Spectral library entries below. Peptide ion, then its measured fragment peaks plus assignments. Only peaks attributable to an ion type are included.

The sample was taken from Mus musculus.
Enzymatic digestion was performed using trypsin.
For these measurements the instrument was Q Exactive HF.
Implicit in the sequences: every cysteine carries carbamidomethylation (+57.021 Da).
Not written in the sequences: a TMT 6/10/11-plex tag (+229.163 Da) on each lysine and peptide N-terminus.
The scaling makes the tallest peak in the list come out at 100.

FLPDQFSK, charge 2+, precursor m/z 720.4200
101.072 = 5.0 immonium Q
120.081 = 7.1 immonium F
230.171 = 100.0 whole tag
341.146 = 4.8 int PDQ
349.244 = 14.2 a(1)
376.277 = 25.1 y(1)
377.239 = 34.1 b(1)
462.329 = 6.7 a(2)
463.308 = 8.6 y(2)
490.324 = 15.7 b(2)
610.378 = 5.2 y(3)
702.404 = 5.2 b(4)
738.435 = 6.6 y(4)
950.518 = 11.5 y(6)
Confidence: 0.99

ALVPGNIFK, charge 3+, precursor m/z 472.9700
120.081 = 22.1 immonium F
155.082 = 12.3 int PG
230.171 = 40.8 whole tag
269.125 = 17.6 int PGN
273.213 = 8.7 a(1)
301.208 = 42.7 b(1)
376.276 = 60.4 y(1)
386.297 = 16.7 a(2)
414.292 = 100.0 b(2)
485.365 = 16.5 a(3)
513.361 = 93.2 b(3)
523.345 = 68.4 y(2)
610.415 = 2.0 b(4)
636.429 = 4.8 y(3)
667.435 = 14.0 b(5)
753.483 = 5.2 a(6)
781.479 = 13.1 b(6)
790.472 = 2.6 y(5)-NH3
807.495 = 2.3 y(5)
Confidence: 0.90

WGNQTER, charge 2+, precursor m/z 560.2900
101.072 = 11.6 immonium Q
102.056 = 10.6 immonium E
112.087 = 12.3 immonium R-NH3
158.093 = 16.7 y(1)-NH3
159.092 = 6.3 immonium W
175.119 = 70.4 y(1)
230.171 = 100.0 whole tag
304.162 = 5.1 y(2)
388.256 = 6.5 a(1)
416.252 = 10.1 b(1)
473.271 = 10.3 b(2)
587.315 = 17.7 b(3)
687.380 = 6.4 a(4)
704.334 = 13.7 y(6)
715.373 = 14.2 b(4)
Confidence: 0.90

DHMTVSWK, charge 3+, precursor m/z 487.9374
104.053 = 42.5 immonium M
110.072 = 14.5 immonium H
159.092 = 12.8 immonium W
215.085 = 3.2 int MT-H2O
230.170 = 27.4 whole tag
233.096 = 2.7 int MT
241.632 = 17.1 b(2)++
273.168 = 4.8 y(2)-NH3++
307.152 = 5.1 b(3)++
345.197 = 46.1 b(1)
348.671 = 27.2 b(4)-H2O++
357.676 = 8.4 b(4)++
376.276 = 47.0 y(1)
454.262 = 28.7 a(2)
464.246 = 5.9 b(2)-H2O
482.257 = 100.0 b(2)
562.356 = 18.9 y(2)
585.303 = 4.9 a(3)
613.297 = 12.6 b(3)
649.388 = 36.2 y(3)
696.335 = 7.9 b(4)-H2O
714.346 = 4.6 b(4)
748.458 = 6.5 y(4)
Confidence: 0.99